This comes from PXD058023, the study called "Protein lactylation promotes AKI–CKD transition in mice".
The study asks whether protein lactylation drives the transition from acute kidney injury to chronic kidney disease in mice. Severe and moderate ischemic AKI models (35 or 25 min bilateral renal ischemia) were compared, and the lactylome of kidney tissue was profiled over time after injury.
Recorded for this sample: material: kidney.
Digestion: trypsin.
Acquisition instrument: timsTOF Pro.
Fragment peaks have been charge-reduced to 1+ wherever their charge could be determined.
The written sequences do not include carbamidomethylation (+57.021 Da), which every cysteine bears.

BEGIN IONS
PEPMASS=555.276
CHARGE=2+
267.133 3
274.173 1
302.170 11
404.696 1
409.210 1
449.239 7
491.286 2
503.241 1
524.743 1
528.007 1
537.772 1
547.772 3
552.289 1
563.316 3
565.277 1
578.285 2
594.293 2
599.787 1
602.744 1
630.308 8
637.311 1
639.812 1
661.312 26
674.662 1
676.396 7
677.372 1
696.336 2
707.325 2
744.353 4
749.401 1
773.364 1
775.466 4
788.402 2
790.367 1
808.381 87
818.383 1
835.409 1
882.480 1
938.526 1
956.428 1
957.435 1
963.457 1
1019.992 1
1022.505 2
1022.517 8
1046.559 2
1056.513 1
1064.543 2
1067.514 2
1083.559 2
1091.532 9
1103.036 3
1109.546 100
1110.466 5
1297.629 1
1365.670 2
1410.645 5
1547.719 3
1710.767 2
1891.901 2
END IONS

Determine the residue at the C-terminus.
Arginine, symbol R.

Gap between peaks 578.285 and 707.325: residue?
Observed difference: 129.040. Matching residue: glutamate (E). Residue mass: 129.043.

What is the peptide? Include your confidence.
SK[hydroxyisobutyryl]FEEVER
Reliability: 90%
Not ruled out: none close

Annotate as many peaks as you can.
274.17 → a2
302.17 → b2
404.70 → y6²⁺
449.24 → b3
503.24 → y7-NH3²⁺
578.29 → b4
661.31 → y5
707.33 → b5
790.37 → y6-H2O
808.38 → y6
1022.52 → y7
1109.55 → parent

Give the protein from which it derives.
Glucosidase 2 subunit beta (Prkcsh, O08795), residues 368 to 375.